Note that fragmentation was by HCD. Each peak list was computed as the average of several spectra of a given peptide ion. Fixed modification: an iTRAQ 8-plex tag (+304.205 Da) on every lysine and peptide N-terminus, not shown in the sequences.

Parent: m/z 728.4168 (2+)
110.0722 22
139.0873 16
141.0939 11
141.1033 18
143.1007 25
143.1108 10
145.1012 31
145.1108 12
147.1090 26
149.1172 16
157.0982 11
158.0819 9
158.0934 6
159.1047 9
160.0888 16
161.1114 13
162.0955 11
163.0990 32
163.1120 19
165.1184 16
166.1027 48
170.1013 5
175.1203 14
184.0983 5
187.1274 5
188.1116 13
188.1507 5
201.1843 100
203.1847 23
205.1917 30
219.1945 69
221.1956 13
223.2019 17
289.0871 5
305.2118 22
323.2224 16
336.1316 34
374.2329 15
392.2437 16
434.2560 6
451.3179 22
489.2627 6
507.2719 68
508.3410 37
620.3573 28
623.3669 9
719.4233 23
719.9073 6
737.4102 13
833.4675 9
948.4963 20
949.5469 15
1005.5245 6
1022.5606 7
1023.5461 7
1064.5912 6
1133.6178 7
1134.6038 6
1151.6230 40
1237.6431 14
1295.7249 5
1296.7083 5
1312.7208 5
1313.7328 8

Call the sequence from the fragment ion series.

The 2+ precursor at m/z 728.4168 corresponds to a neutral mass of 1454.819 Da.

y ladder from the C-terminus, baseline water + proton = 19.018:
y1 451.3179: +432.3001 = K(+304.21)
y2 508.3410: +57.0231 = G
y3 623.3669: +115.0259 = D
y4 737.4102: +114.0433 = N
y 1064.5912: +327.1810 = unidentified residues
From the end of the y ladder to the whole peptide (MH+): 391.24 = S with the terminal +304.21

b ions: N-terminus first, starting mass one proton (1.007):
b1 392.2437: +391.2364 = S with the terminal +304.21
b2 507.2719: +115.0282 = D
b3 620.3573: +113.0854 = L/I
b4 719.4233: +99.0660 = V
b5 833.4675: +114.0442 = N
b6 948.4963: +115.0288 = D
b7 1005.5245: +57.0282 = G
Gap between the last b ion and the whole peptide (MH+, less water): 432.29 = K(+304.21)

SDLVNDGK matches; calculated mass 1454.819 Da. Telling L from I takes more than these masses.

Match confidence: high, 99%
Fragment annotation:
507.2719: b2
508.3410: y2
620.3573: b3
719.4233: b4
451.3179: y1
305.2118: tag ion
948.4963: b6
392.2437: b1
737.4102: y4
623.3669: y3
833.4675: b5
489.2627: b2-H2O
719.9073: precursor-NH3 2+
1005.5245: b7
1064.5912: y7